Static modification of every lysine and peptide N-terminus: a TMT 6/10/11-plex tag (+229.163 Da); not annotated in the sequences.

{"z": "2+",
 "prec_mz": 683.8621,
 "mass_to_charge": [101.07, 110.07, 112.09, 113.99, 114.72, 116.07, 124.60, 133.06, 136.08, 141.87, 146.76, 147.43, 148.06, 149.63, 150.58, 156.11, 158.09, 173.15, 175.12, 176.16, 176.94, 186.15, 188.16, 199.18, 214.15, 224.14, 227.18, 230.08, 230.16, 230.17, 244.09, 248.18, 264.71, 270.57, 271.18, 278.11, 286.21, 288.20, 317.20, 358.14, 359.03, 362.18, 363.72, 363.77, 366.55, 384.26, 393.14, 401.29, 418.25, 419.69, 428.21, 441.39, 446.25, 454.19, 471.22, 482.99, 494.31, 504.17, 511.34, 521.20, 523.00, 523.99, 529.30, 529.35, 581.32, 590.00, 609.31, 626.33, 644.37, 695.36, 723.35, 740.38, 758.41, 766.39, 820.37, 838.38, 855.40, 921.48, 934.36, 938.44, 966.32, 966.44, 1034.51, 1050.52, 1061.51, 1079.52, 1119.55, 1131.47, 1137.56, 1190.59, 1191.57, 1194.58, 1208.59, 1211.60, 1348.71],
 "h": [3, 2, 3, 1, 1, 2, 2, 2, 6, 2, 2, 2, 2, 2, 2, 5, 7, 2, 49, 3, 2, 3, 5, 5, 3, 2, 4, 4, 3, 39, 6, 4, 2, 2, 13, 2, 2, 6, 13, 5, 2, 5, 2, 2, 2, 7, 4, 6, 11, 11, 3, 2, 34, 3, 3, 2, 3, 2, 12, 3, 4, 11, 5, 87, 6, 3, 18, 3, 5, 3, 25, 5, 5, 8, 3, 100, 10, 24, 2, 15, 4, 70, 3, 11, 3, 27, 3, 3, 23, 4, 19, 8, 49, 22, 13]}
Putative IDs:
1. SEYNDQLIR 0.99
Formula: C56[13C]4H96N15[15N]O20 | Calculated monoisotopic mass: 1365.7091 Da | Precursor mass error: +0.4 ppm | Protein match: Carnitine O-palmitoyltransferase 2, mitochondrial (CPT2, A0A8C0PW96) | Residues: 144-152 | Organism: Canis lupus
Interpreted peaks: b5 838.38; y4 529.35; b6 966.44; y1 175.12; whole tag 230.17; b2 446.25; b7 1079.52; b4 723.35; y7 921.48; b3 609.31; a6 938.44; b1 317.20; y2-17 271.18; y4-18 511.34; y8 1050.52; a2 418.25; y1-17 158.09; y3-17 384.26; y2 288.20; a3 581.32; y3 401.29; immonium Y 136.08; DQ internal 244.09; NDQ internal 358.14; LI-28 internal 199.18; y5 644.37; y6 758.41; YND internal 393.14; ND internal 230.08; LI internal 227.18; NDQL internal 471.22; b5-18 820.37; immonium R-17 112.09; YNDQ internal 521.20; a4 695.36; b7-18 1061.51; immonium Q 101.07; YN internal 278.11

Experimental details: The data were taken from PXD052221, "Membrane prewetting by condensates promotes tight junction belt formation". Derived from Canis lupus familiaris. Experimental condition: strain: MDCK-II. Digestion enzyme: trypsin. Source instrument: Orbitrap Fusion Lumos.